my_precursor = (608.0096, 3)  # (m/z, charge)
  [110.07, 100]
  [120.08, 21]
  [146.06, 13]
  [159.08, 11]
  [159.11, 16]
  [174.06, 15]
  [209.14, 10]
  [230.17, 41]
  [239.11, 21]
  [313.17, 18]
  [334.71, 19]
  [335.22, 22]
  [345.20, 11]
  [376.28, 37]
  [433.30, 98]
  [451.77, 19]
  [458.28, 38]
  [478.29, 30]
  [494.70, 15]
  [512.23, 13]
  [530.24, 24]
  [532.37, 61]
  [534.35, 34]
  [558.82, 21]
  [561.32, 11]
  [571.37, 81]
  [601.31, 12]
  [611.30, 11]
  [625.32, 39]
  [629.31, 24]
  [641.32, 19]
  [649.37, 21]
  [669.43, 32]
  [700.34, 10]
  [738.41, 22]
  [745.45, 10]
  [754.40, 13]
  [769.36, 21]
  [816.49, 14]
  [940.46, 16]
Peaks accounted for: no ion series assigned
Call: no reliable match

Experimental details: Sample from Mus musculus. Conditions of this sample: strain: C57BL/6J; material: pancreatic islets.